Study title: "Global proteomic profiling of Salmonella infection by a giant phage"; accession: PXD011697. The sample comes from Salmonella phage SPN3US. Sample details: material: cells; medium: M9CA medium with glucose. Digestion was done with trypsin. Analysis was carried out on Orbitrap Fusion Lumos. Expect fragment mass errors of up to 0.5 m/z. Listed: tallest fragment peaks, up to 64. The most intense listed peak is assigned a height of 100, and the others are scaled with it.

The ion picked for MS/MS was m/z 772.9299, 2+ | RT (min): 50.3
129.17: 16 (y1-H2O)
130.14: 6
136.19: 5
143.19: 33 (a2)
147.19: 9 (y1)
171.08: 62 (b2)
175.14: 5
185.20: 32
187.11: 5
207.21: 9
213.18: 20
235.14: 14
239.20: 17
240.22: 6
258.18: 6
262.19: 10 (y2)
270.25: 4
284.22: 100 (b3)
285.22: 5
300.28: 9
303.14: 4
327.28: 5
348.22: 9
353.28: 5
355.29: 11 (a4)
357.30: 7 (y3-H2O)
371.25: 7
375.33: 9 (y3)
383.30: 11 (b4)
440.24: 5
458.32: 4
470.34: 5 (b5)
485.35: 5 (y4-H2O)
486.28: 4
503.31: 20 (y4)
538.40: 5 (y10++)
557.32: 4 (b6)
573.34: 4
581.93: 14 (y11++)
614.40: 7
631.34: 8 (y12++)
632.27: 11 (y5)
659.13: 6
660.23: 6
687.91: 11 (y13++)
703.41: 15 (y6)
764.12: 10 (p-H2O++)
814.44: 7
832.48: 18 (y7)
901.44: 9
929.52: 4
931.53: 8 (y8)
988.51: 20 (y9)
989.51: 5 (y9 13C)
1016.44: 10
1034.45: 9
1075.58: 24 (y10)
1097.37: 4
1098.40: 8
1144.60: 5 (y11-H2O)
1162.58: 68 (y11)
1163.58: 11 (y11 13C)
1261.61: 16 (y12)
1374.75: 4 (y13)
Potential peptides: {"AVLVSSGVEAEKLDK": "almost certain, 99%"}
Modifications: none | Elemental formula: C67H117N17O24 | Mass error: -0.3 ppm | Bonds covered: 13 of 14 | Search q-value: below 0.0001 | Measured neutral mass: 1543.845 Da | Stretches of unproven order: A1-V2